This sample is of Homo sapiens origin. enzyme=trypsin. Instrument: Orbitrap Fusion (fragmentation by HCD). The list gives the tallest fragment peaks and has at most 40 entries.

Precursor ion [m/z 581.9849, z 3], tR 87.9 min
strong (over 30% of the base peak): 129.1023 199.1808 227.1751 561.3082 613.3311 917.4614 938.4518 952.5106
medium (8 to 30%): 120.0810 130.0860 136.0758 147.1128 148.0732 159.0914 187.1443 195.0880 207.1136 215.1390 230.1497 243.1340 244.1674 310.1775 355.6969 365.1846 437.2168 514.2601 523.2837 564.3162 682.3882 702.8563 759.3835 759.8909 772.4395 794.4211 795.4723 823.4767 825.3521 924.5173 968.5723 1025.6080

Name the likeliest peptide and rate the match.
LIIEETKPC[+57.0215]VPVSMK
Confidence: secure

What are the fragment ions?
129.1023 [y1-H2O]; 130.0860 [y1-NH3]; 147.1128 [y1]; 199.1808 [a2]; 227.1751 [b2]; 365.1846 [y3]; 523.2837 [y9^2]; 561.3082 [y5]; 702.8563 [y12^2]; 759.3835 [y13^2]; 759.8909 [y13^2+i]; 917.4614 [y8]

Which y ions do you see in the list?
y1, y3, y5, y8, y9, y12 and y13.

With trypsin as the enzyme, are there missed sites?
None present.

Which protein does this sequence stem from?
Ankyrin-3 (ANK3, Q12955), residues 4313 to 4327.

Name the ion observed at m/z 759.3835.
At m/z 759.3835 the ion is y13^2, which denotes the last 13 residues (IEETKPCVPVSMK), charge 2+.